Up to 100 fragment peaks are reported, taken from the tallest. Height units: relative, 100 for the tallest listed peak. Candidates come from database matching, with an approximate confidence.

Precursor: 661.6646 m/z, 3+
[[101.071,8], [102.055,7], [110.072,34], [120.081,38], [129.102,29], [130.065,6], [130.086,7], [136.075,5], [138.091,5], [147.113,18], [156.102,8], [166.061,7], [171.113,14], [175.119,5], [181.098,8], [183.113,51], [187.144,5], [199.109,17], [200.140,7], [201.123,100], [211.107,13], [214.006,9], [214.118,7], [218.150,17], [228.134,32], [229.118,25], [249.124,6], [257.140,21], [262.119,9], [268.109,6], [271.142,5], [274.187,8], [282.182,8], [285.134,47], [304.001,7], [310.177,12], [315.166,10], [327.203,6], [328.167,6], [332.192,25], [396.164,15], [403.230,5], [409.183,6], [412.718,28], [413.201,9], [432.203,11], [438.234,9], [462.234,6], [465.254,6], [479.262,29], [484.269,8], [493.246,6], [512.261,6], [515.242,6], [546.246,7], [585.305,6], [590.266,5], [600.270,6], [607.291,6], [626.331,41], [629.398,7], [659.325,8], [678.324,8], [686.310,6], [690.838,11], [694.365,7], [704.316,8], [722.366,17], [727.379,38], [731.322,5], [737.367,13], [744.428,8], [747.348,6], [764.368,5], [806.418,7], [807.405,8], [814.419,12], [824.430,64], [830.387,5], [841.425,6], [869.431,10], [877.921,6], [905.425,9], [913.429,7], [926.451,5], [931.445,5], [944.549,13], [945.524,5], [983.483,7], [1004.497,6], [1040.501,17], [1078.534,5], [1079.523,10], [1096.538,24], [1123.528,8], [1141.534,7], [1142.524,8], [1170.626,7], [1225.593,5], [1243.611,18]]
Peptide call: EVVQFHFGGGTPTFFNAK
Probability: 0.99
Modified residues: none | Theoretical neutral mass: 1981.9686 Da | Intensity explained: 71% | Backbone bonds with an ion: 12 of 17 | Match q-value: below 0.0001 | Source protein: Coproporphyrinogen-III oxidase (hemN_1, A0AAI8QFA6) | Residues: 104-121 | Protein's organism: Helicobacter cinaedi | Stretches of unproven order: E1-V2, V3-Q4, G8-T11
Annotated peaks:
* 101.071 = immonium Q
* 102.055 = a1
* 110.072 = immonium H
* 120.081 = immonium F
* 129.102 = y1-H2O
* 130.086 = y1-NH3
* 147.113 = y1
* 171.113 = int. TP-CO
* 181.098 = int. TP-H2O
* 199.109 = int. TP
* 200.140 = y2-H2O
* 201.123 = a2
* 211.107 = b2-H2O
* 218.150 = y2
* 228.134 = int. VQ
* 229.118 = b2
* 249.124 = int. TF
* 257.140 = int. FH-CO
* 262.119 = int. FN
* 285.134 = int. FH
* 310.177 = b3-H2O
* 315.166 = y3-NH3
* 327.203 = int. VVQ
* 332.192 = y3
* 412.718 = y7^2+
* 432.203 = int. FHF
* 438.234 = b4-H2O
* 462.234 = y4-NH3
* 479.262 = y4
* 493.246 = int. PTFF
* 512.261 = int. VQFH
* 585.305 = b5-H2O
* 607.291 = int. PTFFN
* 626.331 = y5
* 678.324 = int. PTFFNA
* 690.838 = y13^2+
* 722.366 = b6-H2O
* 727.379 = y6
* 764.368 = y14^2+
* 806.418 = y7-H2O
* 807.405 = y7-NH3
* 824.430 = y7
* 869.431 = b7-H2O
* 926.451 = b8-H2O
* 983.483 = b9-H2O
* 1040.501 = b10-H2O
* 1078.534 = y11-H2O
* 1079.523 = y11-NH3
* 1096.538 = y11
* 1141.534 = b11-H2O
* 1142.524 = b11-NH3
* 1225.593 = y12-H2O
* 1243.611 = y12

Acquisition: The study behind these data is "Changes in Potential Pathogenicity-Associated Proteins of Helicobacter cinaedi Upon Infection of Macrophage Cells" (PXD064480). The sample is from Helicobacter cinaedi CCUG 18818 = ATCC BAA-847. Experimental condition: strain: ATCC BAA-847. The proteins underwent trypsin digestion. These spectra were measured on Q Exactive HF.